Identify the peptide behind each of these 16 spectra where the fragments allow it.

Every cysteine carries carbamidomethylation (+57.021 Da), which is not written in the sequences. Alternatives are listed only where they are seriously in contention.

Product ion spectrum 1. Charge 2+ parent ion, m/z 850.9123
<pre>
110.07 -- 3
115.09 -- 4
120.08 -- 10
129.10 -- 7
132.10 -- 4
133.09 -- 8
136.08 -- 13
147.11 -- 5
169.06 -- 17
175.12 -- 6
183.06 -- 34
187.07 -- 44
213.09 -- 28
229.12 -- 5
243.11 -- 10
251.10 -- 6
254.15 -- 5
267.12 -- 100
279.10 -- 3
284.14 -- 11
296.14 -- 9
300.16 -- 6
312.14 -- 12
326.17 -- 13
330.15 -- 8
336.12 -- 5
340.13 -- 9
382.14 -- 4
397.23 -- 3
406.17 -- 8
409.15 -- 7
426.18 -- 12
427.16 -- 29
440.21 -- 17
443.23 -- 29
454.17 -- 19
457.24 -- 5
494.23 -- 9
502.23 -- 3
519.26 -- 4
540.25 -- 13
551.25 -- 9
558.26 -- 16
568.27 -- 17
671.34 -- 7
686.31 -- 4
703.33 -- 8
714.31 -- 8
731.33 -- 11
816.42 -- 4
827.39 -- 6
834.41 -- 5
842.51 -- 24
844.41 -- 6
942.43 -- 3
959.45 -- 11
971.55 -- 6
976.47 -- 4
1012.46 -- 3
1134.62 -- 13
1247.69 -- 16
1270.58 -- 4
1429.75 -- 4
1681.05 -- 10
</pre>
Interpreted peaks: nothing assigned
Call: not identified

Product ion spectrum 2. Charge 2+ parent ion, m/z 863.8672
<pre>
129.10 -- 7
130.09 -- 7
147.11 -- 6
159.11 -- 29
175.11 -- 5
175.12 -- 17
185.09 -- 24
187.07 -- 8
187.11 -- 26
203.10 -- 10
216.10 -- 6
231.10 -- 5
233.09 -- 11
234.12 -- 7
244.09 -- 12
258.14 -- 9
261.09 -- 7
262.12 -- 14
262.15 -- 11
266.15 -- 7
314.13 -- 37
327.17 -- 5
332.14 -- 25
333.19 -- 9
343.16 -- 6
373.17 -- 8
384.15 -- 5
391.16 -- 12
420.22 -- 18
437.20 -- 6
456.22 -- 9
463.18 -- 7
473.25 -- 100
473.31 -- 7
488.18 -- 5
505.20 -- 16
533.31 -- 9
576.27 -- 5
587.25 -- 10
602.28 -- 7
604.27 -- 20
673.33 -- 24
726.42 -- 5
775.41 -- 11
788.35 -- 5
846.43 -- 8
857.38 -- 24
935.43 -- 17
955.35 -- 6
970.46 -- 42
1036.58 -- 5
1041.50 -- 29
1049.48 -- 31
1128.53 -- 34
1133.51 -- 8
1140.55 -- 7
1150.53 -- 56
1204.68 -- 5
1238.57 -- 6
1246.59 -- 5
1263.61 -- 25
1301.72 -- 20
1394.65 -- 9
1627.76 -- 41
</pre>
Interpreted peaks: nothing assigned
Call: no confident match

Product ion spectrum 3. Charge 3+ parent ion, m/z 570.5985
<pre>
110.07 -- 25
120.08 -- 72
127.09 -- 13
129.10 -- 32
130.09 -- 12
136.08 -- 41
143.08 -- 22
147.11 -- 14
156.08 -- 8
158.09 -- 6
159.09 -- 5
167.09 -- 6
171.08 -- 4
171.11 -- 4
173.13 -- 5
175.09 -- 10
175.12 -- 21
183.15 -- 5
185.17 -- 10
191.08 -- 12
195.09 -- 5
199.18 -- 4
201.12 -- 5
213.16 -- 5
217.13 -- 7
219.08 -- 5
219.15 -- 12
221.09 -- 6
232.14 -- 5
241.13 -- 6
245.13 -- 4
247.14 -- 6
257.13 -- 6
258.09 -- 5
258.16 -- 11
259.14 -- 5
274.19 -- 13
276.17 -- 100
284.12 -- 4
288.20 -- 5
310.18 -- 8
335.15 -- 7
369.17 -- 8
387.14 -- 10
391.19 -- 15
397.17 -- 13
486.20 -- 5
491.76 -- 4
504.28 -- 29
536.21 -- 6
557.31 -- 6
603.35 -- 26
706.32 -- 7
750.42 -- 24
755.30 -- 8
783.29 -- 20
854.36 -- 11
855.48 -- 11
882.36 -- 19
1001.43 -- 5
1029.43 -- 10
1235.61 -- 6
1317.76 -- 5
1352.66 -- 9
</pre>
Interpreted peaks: nothing assigned
Call: no confident match

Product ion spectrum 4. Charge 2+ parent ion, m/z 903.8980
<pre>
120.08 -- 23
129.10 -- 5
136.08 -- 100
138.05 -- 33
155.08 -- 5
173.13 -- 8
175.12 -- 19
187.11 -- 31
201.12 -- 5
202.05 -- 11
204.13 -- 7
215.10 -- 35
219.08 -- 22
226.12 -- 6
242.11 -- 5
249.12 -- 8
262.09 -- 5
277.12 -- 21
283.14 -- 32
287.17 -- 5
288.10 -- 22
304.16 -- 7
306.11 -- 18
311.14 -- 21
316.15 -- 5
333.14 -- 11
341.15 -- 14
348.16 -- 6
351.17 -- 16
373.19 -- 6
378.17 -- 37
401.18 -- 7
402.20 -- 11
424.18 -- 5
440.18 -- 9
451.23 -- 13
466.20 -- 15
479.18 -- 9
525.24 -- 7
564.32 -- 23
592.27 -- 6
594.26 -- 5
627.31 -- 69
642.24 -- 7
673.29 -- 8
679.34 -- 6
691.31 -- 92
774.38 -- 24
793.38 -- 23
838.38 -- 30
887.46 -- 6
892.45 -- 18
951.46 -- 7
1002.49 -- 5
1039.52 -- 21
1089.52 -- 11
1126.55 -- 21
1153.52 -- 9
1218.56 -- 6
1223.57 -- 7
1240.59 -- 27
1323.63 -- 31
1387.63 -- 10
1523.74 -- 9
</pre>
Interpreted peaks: 204.13 (y2 +GK); 351.17 (y3 +M[Oxidation]); 466.20 (y4 +D); 594.26 (y5 +Q); 691.31 (y6 +P); 838.38 (y7 +F); 951.46 (y8 +I); 1153.52 (y10 +SD); 215.10 (b2 +DV); 378.17 (b3 +Y); 525.24 (b4 +F); 129.10 (y1-H2O); 287.17 (y3-CH4SO); 402.20 (y4-CH4SO); 627.31 (y6-CH4SO); 673.29 (y6-H2O); 774.38 (y7-CH4SO); 887.46 (y8-CH4SO); 1002.49 (y9-CH4SO); 1089.52 (y10-CH4SO); 1218.56 (y11-CH4SO); 187.11 (a2); 316.15 (internal SDI); 341.15 (internal PQD); 373.19 (internal FPQ); 440.18 (internal YFE); 479.18 (internal FESD); 120.08 (imm. F); 136.08 (imm. Y)
Call: DVYFESDIFPQDM[Oxidation]GK
Assignment confidence: good, 95%

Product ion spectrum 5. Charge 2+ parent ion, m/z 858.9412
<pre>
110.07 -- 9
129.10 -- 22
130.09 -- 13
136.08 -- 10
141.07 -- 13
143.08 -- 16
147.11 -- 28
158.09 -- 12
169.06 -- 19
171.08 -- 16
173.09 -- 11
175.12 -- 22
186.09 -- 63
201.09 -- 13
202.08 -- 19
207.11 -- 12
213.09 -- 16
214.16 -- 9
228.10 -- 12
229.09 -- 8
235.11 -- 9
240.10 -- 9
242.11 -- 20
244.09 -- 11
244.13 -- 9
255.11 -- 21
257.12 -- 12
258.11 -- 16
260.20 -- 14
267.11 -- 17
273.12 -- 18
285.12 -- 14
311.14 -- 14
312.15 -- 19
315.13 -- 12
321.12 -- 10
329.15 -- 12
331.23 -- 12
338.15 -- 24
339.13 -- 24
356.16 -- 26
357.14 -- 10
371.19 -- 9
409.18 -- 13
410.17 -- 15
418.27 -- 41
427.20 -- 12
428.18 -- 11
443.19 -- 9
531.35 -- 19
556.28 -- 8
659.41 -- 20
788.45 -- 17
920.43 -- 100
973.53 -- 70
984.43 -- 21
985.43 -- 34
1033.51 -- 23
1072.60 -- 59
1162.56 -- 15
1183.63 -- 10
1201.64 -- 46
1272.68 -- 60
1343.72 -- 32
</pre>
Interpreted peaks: 147.11 (y1 +K); 260.20 (y2 +L); 331.23 (y3 +A); 418.27 (y4 +S); 531.35 (y5 +L); 659.41 (y6 +Q); 788.45 (y7 +E); 973.53 (y9 +NA); 1072.60 (y10 +V); 1201.64 (y11 +E); 1272.68 (y12 +A); 1343.72 (y13 +A); 186.09 (b2 +AN); 273.12 (b3 +S); 129.10 (y1-H2O); 130.09 (y1-NH3); 1183.63 (y11-H2O); 169.06 (b2-NH3); 255.11 (b3-H2O); 356.16 (b4-H2O); 357.14 (b4-NH3); 427.20 (b5-H2O); 428.18 (b5-NH3); 158.09 (a2); 143.08 (internal AA); 173.09 (internal TA); 201.09 (internal AE); 202.08 (internal NS); 240.10 (internal EQ-H2O); 244.13 (internal TAA); 258.11 (internal EQ); 311.14 (internal AEQ-H2O); 315.13 (internal NAE); 329.15 (internal AEQ); 371.19 (internal EQL); 443.19 (internal NAEQ)
Call: ANSTAAEVNAEQLSALK
Assignment confidence: firm, 98%

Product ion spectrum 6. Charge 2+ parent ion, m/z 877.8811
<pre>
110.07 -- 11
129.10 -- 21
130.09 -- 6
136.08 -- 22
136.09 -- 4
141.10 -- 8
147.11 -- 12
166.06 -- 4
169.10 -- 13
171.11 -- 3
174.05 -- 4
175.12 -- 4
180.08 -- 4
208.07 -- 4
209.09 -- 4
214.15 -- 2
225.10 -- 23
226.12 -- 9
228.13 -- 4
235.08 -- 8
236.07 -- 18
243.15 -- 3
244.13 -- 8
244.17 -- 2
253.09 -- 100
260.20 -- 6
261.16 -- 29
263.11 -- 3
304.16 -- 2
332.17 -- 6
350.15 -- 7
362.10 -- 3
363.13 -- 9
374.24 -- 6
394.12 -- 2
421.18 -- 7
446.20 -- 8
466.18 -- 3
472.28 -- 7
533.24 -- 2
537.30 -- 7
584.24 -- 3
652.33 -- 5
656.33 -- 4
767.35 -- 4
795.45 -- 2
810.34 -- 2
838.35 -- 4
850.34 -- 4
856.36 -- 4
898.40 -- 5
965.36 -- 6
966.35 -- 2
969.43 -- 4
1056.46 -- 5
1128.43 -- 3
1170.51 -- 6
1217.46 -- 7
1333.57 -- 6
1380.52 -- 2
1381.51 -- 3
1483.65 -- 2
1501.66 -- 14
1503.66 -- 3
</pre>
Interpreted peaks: nothing assigned
Call: no confident match

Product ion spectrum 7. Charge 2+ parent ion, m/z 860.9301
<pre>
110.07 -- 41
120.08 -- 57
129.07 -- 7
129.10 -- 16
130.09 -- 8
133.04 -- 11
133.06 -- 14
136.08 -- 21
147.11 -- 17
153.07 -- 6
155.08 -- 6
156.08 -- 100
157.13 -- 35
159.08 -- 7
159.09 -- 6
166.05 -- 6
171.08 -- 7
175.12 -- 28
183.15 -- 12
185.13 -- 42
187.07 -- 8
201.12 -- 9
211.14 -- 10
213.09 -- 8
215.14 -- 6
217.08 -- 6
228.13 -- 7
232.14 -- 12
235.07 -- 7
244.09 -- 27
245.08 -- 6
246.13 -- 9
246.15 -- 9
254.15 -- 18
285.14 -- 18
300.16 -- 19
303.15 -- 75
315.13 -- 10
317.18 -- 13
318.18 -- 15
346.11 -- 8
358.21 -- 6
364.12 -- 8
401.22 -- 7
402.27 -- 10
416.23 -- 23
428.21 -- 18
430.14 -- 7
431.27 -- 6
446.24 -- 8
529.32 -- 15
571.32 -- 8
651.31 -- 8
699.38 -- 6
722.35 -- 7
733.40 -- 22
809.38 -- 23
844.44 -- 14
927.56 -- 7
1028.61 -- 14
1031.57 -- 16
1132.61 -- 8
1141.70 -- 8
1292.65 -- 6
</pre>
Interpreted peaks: nothing assigned
Call: unassigned

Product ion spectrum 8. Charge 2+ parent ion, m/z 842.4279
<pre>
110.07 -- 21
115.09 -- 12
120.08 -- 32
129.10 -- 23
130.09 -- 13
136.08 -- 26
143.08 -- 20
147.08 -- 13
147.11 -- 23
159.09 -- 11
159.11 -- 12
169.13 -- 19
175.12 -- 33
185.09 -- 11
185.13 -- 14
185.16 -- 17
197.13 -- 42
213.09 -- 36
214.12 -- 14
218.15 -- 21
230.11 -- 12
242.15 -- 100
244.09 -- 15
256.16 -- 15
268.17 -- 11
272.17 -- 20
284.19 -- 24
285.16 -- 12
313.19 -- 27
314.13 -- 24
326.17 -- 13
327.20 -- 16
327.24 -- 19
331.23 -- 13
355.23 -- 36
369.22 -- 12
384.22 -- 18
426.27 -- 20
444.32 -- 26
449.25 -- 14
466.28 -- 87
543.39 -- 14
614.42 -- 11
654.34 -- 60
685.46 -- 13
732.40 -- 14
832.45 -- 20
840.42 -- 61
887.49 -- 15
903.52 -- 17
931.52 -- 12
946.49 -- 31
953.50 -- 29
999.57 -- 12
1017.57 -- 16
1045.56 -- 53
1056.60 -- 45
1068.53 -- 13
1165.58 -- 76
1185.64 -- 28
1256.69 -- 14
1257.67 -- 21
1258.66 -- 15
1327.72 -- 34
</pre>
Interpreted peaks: nothing assigned
Call: no reliable match

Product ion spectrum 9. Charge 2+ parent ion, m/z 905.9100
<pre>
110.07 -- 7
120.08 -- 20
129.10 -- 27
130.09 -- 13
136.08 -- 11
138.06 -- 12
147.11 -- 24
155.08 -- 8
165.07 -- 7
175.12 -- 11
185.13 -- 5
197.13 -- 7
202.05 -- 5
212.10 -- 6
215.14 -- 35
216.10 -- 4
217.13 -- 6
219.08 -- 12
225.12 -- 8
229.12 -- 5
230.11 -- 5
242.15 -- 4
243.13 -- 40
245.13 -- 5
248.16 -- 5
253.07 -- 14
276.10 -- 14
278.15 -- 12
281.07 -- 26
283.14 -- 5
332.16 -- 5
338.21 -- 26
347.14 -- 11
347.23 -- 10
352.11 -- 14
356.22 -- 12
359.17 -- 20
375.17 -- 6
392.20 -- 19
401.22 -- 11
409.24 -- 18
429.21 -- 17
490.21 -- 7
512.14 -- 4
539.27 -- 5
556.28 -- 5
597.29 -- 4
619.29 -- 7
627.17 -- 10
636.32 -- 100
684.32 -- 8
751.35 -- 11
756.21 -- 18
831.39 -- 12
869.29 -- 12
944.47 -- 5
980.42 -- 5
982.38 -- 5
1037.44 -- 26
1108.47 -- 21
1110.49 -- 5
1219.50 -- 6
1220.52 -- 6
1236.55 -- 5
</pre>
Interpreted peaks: nothing assigned
Call: not identified

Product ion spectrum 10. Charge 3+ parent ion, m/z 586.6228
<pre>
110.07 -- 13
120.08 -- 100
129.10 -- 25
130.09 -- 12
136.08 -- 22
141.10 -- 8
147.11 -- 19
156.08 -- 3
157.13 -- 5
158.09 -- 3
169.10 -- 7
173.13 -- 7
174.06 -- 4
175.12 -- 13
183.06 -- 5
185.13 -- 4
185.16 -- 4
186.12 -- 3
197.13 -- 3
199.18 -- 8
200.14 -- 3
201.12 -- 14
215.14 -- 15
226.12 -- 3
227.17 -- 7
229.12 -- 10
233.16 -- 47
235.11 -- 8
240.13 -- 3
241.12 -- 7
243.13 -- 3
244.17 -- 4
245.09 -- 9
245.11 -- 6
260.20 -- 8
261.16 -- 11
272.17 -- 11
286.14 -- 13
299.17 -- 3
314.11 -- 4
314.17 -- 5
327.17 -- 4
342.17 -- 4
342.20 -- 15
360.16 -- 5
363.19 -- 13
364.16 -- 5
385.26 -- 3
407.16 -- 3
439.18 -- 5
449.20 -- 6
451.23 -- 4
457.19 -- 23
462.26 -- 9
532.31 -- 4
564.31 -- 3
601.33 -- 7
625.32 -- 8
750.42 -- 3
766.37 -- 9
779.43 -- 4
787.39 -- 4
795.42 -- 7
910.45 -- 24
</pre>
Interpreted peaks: nothing assigned
Call: unidentified

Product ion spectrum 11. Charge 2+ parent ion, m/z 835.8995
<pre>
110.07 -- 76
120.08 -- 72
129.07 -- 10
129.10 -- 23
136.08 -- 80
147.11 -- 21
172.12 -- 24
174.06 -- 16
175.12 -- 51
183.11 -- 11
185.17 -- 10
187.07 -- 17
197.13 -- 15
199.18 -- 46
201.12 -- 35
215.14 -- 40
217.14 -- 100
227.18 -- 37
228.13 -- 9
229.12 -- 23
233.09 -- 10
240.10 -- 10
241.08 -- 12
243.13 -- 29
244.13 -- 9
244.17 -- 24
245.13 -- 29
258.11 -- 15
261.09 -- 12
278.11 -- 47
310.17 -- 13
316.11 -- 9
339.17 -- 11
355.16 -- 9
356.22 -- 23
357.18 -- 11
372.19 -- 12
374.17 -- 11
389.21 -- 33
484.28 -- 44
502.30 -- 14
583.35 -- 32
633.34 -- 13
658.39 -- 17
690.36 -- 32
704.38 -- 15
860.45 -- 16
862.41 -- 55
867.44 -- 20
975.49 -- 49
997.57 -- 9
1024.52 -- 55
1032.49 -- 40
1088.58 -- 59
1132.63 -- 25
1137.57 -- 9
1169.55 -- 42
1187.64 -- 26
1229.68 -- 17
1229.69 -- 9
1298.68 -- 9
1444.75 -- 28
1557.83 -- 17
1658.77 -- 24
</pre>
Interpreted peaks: nothing assigned
Call: unknown

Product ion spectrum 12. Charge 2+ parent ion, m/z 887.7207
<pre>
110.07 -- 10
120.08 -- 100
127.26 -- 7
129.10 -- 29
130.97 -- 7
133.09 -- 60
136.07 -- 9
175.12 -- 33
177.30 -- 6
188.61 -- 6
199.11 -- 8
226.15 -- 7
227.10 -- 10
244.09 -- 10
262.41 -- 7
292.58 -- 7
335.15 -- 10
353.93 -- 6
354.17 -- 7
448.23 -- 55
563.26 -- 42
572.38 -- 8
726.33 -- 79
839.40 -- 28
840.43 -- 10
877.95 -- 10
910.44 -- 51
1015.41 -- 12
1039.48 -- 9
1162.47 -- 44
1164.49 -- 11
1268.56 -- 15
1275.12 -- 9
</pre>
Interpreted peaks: nothing assigned
Call: not identified

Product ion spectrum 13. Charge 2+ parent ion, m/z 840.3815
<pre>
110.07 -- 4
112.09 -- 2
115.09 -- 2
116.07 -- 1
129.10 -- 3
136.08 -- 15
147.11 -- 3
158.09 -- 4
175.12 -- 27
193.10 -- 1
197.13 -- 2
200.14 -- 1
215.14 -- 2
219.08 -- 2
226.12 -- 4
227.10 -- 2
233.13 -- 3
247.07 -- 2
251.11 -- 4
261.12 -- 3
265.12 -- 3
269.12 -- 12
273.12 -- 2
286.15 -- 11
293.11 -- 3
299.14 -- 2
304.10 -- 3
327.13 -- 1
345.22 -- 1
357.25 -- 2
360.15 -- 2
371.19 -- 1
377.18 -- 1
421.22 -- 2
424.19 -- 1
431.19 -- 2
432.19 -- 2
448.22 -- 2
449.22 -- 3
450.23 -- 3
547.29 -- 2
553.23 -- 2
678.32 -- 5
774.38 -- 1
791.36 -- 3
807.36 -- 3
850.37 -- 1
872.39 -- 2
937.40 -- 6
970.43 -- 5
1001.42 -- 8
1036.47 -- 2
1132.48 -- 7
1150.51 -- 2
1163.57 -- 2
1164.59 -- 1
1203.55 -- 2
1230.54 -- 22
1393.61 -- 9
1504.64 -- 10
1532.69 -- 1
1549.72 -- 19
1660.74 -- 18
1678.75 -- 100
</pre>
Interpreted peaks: nothing assigned
Call: unassigned

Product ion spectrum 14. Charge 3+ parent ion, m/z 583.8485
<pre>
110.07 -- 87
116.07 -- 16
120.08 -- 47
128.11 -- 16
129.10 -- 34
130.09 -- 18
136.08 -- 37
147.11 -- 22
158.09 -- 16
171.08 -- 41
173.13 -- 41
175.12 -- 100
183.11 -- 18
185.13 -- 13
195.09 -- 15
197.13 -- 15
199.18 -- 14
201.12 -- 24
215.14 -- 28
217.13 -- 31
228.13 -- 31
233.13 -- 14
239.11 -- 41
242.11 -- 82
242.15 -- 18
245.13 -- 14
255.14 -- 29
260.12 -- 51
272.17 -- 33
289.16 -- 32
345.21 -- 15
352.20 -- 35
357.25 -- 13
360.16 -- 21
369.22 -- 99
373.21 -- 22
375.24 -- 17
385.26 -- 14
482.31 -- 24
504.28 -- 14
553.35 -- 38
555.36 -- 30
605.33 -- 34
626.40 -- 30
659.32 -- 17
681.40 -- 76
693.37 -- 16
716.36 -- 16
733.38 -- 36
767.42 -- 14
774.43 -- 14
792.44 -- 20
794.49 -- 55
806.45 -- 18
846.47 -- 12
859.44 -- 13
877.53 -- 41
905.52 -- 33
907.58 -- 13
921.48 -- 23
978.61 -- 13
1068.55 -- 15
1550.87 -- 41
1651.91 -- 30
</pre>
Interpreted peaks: nothing assigned
Call: no reliable match

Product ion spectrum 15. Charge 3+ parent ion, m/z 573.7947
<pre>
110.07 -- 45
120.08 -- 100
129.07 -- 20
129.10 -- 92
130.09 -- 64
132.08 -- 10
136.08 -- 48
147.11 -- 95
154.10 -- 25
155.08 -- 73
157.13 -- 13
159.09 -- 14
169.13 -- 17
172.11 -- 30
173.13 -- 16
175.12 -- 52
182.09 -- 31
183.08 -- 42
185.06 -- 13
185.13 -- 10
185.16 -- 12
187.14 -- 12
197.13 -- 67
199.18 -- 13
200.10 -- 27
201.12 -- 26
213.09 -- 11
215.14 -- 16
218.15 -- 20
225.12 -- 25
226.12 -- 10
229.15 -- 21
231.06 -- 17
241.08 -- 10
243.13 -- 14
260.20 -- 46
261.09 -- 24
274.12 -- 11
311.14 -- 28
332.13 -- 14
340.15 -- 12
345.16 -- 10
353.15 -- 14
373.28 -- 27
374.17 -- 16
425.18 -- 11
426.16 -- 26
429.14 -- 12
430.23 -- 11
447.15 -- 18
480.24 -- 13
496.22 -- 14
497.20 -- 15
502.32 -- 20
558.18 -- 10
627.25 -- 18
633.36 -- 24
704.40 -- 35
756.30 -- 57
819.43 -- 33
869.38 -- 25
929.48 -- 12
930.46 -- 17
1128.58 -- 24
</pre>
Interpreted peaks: nothing assigned
Call: no reliable match

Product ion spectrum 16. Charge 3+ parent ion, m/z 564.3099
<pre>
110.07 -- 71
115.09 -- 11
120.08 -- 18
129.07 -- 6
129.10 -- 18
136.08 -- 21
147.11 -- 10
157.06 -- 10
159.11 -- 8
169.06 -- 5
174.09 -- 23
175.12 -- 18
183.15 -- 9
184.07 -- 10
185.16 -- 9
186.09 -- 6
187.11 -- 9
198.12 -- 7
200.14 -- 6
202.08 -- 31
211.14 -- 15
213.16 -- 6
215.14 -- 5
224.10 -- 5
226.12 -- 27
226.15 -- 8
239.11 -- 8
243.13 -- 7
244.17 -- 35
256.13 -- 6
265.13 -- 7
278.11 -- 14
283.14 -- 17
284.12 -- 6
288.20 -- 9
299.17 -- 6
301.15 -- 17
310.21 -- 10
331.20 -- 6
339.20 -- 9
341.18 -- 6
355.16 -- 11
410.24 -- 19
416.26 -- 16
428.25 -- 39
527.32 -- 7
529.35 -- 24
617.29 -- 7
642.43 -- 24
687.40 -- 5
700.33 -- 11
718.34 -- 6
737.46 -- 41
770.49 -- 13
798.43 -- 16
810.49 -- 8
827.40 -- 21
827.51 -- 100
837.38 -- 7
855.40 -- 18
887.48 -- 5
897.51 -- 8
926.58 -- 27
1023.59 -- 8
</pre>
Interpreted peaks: nothing assigned
Call: no peptide assigned

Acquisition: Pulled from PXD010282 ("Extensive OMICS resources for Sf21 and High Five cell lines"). Species listed for the study: Spodoptera frugiperda and Trichoplusia ni. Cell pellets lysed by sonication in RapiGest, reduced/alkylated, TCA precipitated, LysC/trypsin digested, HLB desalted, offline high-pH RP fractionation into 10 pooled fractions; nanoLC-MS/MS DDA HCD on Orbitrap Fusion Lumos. Proteins were proteolysed with trypsin. The software merged each recognised isotope cluster into one peak at charge 1.